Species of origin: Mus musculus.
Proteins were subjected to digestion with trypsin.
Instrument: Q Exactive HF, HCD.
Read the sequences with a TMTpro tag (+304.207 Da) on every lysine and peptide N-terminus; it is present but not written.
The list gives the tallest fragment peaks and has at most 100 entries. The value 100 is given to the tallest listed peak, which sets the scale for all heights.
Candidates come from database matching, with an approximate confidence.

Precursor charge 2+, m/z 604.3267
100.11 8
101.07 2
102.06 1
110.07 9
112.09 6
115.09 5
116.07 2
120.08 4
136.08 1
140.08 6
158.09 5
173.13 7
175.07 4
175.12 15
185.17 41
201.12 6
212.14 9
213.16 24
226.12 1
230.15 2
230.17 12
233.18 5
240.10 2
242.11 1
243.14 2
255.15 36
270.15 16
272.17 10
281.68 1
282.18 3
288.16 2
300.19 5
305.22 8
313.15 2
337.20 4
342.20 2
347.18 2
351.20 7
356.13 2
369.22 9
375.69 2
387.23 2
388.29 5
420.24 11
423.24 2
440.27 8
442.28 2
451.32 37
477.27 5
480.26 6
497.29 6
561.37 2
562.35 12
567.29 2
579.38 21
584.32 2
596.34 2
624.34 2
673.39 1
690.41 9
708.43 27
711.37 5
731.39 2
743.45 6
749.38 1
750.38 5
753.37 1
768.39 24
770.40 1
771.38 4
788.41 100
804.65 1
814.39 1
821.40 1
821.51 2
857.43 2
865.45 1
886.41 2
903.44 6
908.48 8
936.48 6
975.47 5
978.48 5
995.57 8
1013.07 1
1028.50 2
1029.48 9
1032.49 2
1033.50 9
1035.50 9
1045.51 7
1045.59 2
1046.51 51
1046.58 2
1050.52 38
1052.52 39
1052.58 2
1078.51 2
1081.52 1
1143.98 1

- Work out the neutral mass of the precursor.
  1206.639 Da, obtained as 2 × (m/z − 1.00728).

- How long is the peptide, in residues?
  Peptide length = 9 residues.

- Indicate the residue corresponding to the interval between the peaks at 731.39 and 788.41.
  They sit 57.02 apart, and that matches glycine (G) (residue mass 57.02).

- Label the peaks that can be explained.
  - 175.12: y1
- 272.17: y2
- 440.27: y4
- 497.29: y5
- 584.32: y6
- 731.39: y7
- 788.41: y8
- 420.24: b1
- 477.27: b2
- 624.34: b3
- 711.37: b4
- 768.39: b5
- 865.45: b6
- 936.48: b7
- 158.09: y1-NH3
- 255.15: y2-NH3
- 423.24: y4-NH3
- 480.26: y5-NH3
- 567.29: y6-NH3
- 770.40: y8-H2O
- 771.38: y8-NH3
- 750.38: b5-H2O
- 596.34: a3
- 908.48: a7
- 226.12: int(GPA)
- 242.11: int(SGP)
- 313.15: int(SGPA)
- 112.09: Imm-R-NH3
- 120.08: Imm-F
- 305.22: cleaved tag

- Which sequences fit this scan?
    DGFSGPAPR, 0.99

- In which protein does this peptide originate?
  Immunoglobulin heavy constant mu (Ighm, P01872), residues 121 to 129.

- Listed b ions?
  b1, b2, b3, b4, b5, b6 and b7.